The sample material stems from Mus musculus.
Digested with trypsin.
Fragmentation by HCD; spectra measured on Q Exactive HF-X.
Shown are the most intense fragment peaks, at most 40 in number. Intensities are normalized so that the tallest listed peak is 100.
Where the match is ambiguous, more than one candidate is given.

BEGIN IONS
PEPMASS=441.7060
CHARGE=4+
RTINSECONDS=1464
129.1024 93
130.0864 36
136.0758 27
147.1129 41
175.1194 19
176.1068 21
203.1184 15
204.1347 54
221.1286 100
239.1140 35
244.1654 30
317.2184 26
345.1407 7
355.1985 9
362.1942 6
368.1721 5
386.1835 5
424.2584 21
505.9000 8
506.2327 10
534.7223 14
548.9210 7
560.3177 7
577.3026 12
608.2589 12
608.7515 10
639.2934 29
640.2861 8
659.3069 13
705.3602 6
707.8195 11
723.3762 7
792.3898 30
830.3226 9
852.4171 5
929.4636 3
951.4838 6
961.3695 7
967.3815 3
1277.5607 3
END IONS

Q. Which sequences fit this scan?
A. TFTHSSSSHSQEMLGK
Assignment confidence: firm
Competing matches: none found

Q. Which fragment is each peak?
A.
  129.1024 y1-H2O
  130.0864 y1-NH3
  147.1129 y1
  204.1347 y2
  221.1286 a2
  239.1140 internal-TH
  317.2184 y3
  345.1407 internal-SQE
  368.1721 internal-FTH-H2O
  386.1835 internal-FTH
  505.9000 y14+++
  506.2327 y14+++ isotope
  577.3026 y5
  639.2934 y12++
  705.3602 y6
  707.8195 y13++
  792.3898 y7

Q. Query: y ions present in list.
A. y1, y2, y3, y5, y6, y7, y12, y13 and y14.